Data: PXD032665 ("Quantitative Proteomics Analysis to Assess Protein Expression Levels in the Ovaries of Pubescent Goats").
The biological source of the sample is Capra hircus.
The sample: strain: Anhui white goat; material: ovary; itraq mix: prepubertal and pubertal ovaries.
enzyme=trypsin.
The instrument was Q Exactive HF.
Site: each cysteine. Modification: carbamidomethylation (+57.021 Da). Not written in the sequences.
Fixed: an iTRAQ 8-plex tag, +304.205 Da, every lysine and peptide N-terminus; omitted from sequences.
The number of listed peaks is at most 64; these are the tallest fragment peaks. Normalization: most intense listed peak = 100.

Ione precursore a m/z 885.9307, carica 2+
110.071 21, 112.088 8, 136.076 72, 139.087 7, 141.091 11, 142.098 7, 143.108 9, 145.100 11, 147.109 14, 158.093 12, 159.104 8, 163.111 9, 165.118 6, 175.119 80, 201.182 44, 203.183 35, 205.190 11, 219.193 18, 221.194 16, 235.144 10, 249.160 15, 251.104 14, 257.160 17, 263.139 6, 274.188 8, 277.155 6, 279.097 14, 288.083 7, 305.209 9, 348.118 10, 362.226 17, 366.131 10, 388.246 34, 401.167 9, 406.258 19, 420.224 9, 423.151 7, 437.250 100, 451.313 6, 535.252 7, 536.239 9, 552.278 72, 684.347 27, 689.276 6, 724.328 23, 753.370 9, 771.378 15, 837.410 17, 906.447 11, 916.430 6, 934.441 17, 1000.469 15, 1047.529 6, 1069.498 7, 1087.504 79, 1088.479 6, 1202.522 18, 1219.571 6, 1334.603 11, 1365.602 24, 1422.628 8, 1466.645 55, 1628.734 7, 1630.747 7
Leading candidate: TYDSYLGDDYVR
Confidence: firm
Runners-up: none
Modified residues: only the fixed ones
Calculated mass: 1769.8415 Da
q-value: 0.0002
Order not shown by the fragments: G7-D8
Interpreted peaks:
| m/z | ion |
|---|---|
| 112.088 | immonium R-NH3 |
| 136.076 | immonium Y |
| 158.093 | y1-NH3+ |
| 175.119 | y1+ |
| 235.144 | int. YV-CO |
| 249.160 | int. YL-CO |
| 251.104 | int. SY |
| 257.160 | y2-NH3+ |
| 263.139 | int. YV |
| 274.188 | y2+ |
| 277.155 | int. YL |
| 279.097 | int. YD |
| 288.083 | int. GDD |
| 348.118 | int. YDS-H2O |
| 366.131 | int. YDS |
| 401.167 | int. LGDD |
| 406.258 | b1+ |
| 420.224 | y3-NH3+ |
| 437.250 | y3+ |
| 535.252 | y4-NH3+ |
| 552.278 | y4+ |
| 684.347 | b3+ |
| 724.328 | y6+ |
| 753.370 | b4-H2O+ |
| 771.378 | b4+ |
| 837.410 | y7+ |
| 906.447 | a5+ |
| 916.430 | b5-H2O+ |
| 934.441 | b5+ |
| 1000.469 | y8+ |
| 1047.529 | b6+ |
| 1069.498 | y9-H2O+ |
| 1087.504 | y9+ |
| 1202.522 | y10+ |
| 1219.571 | b8+ |
| 1334.603 | b9+ |
| 1365.602 | y11+ |